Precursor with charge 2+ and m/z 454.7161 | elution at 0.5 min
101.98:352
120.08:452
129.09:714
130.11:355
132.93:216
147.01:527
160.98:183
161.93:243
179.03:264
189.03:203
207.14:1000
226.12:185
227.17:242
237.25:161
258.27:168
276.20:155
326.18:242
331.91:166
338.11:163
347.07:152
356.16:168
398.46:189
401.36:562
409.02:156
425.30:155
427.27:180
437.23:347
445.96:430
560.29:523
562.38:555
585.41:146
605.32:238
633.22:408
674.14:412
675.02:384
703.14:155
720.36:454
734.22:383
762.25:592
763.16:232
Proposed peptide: TSC[+57.0215]GNITR
How sure: probable, 95%
Other possibilities: nothing close
Modifications: carbamidomethylation on C3
Calculated mass: 907.4182 Da
Precursor error: -0.6 ppm
Matched intensity: 21%
Neutral mass: 907.418 Da
Peaks accounted for:
101.98:352 ?
120.08:452 ?
129.09:714 ?
130.11:355 ?
132.93:216 ?
147.01:527 ?
160.98:183 a2
161.93:243 ?
179.03:264 ?
189.03:203 b2
207.14:1000 ?
226.12:185 ?
227.17:242 ?
237.25:161 ?
258.27:168 ?
276.20:155 y2
326.18:242 ?
331.91:166 ?
338.11:163 ?
347.07:152 ?
356.16:168 ?
398.46:189 ?
401.36:562 ?
409.02:156 ?
425.30:155 ?
427.27:180 ?
437.23:347 ?
445.96:430 p-H2O++
560.29:523 y5
562.38:555 ?
585.41:146 ?
605.32:238 ?
633.22:408 b6
674.14:412 ?
675.02:384 ?
703.14:155 ?
720.36:454 y6
734.22:383 b7
762.25:592 ?
763.16:232 ?

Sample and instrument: Species listed for the study: Homo sapiens and Human coronavirus OC43. The peptides result from digestion with trypsin. The measurements used Orbitrap Fusion Lumos as the mass spectrometer and HCD for fragmentation. Fragment m/z values are accurate only to about 0.5.